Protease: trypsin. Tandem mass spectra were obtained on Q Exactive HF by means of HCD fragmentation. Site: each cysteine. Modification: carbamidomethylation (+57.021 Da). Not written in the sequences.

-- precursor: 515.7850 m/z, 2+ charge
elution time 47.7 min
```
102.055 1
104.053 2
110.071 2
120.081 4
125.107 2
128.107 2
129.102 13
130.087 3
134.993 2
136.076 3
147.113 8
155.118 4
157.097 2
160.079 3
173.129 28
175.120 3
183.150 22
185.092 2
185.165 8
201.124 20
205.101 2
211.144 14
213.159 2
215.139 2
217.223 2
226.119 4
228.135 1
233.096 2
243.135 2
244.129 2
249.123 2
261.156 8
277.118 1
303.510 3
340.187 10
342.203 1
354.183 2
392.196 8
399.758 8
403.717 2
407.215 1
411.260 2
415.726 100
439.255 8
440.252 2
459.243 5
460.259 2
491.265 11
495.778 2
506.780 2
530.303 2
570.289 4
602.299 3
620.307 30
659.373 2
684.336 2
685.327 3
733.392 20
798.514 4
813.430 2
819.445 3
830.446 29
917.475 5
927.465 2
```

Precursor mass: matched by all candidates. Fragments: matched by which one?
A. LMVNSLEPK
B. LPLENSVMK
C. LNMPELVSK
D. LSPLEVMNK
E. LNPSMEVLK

Answer: D (LSPLEVMNK). The number of matched b and y ions is 3 for A, 4 for B, 4 for C, 12 for D and 4 for E.

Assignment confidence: 99%
Labelled peaks:
- Imm-E, 102.055
- Imm-M, 104.053
- y1-18, 129.102
- y1-17, 130.087
- y1, 147.113
- int(SP-28), 157.097
- a2, 173.129
- int(PL-28), 183.150
- int(SP), 185.092
- b2, 201.124
- int(PL), 211.144
- int(LE-28), 215.139
- int(LE), 243.135
- y2-17, 244.129
- y2, 261.156
- int(PLE), 340.187
- int(LEV), 342.203
- y3, 392.196
- y7-17^2, 407.215
- b4, 411.260
- y7^2, 415.726
- int(PLEV), 439.255
- y8^2, 459.243
- y4, 491.265
- precursor-18^2, 506.780
- y5-18, 602.299
- y5, 620.307
- int(PLEVMN), 684.336
- y6, 733.392
- y7, 830.446
- y8, 917.475